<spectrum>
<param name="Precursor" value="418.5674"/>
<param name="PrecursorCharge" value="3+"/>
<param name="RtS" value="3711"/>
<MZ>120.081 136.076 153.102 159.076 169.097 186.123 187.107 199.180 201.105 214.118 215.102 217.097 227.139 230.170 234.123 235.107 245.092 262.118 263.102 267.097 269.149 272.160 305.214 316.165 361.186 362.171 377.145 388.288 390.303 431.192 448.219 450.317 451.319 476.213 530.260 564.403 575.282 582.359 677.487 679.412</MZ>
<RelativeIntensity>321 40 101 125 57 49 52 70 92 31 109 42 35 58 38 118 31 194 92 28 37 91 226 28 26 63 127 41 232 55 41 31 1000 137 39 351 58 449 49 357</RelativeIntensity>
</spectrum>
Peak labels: 451.319 -> y1 +K(+304.21) | 582.359 -> y2 +M | 679.412 -> y3 +P | 215.102 -> b2 +VD | 362.171 -> b3 +F | 476.213 -> b4 +N | 575.282 -> b5 +V | 187.107 -> a2 | 448.219 -> a4 | 186.123 -> internal NV-CO | 214.118 -> internal NV | 234.123 -> internal FN-CO | 235.107 -> internal DF-CO | 262.118 -> internal FN | 263.102 -> internal DF | 361.186 -> internal FNV | 377.145 -> internal DFN | 120.081 -> F immonium | 305.214 -> intact tag
Putative peptide: VDFNVPMK(+304.21)
Certainty: 0.99
Competing matches: none in contention
PTMs: a TMTpro tag on K8; Molecular formula: C51[13C]7H93N11[15N]2O15S; Share of listed intensity explained: 68%; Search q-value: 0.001

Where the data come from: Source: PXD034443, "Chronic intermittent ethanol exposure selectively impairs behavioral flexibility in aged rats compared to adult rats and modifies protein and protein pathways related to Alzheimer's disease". The origin of the sample is Rattus norvegicus. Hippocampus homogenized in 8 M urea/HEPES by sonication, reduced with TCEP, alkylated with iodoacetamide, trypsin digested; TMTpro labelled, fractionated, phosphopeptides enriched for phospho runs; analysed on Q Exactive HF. The proteins were cleaved with trypsin. Mass spectrometer used: Q Exactive HF.